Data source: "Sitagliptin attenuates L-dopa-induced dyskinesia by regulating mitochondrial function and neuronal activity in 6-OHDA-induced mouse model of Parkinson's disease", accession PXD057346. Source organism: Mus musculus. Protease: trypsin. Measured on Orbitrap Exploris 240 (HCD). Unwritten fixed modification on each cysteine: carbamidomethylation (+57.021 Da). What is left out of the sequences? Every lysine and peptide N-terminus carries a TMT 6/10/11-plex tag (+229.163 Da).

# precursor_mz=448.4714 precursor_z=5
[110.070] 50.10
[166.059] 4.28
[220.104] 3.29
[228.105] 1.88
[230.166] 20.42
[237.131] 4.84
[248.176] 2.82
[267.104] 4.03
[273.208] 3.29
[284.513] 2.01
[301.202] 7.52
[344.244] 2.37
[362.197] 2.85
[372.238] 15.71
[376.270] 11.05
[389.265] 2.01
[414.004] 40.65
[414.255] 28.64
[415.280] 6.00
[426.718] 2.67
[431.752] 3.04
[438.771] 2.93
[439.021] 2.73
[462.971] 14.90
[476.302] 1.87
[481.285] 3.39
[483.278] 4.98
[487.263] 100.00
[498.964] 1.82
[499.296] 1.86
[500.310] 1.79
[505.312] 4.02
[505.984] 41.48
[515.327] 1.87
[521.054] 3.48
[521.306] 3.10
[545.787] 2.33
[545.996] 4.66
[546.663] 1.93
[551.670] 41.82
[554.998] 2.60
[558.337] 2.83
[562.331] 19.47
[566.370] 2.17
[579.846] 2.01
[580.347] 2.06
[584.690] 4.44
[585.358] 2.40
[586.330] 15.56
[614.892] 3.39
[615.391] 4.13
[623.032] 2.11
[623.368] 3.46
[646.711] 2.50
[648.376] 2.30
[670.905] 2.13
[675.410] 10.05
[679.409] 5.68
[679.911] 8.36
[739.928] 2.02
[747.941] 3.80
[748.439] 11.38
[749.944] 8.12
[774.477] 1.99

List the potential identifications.
#1 AADVHEVRKVLGEK (99%)

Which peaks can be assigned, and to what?
110.070 is immonium H | 230.166 is cleaved tag | 237.131 is internal-VH | 267.104 is internal-HE | 273.208 is a1 | 301.202 is b1 | 344.244 is a2 | 362.197 is b5^2 | 372.238 is b2 | 376.270 is y1 | 426.718 is b6^2 | 462.971 is y8^3 | 487.263 is b3 | 505.312 is y2 | 505.984 is y9^3 | 545.787 is b8-17^2 | 551.670 is y10^3 | 558.337 is a4 | 562.331 is y3 | 566.370 is y6^2 | 584.690 is y11^3 | 586.330 is b4 | 623.032 is y12^3 | 623.368 is y12^3 M+1 | 646.711 is y13^3 | 675.410 is y4 | 774.477 is y5

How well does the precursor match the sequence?
The theoretical value, m/z 448.4766, yields a relative error of -11.5 ppm.

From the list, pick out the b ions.
b1, b2, b3, b4, b5 and b6.

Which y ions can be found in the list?
y1, y2, y3, y4, y5, y6, y8, y9, y10, y11, y12 and y13.

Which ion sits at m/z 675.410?
m/z 675.410: y4, the last 4 residues (LGEK), charge 1+.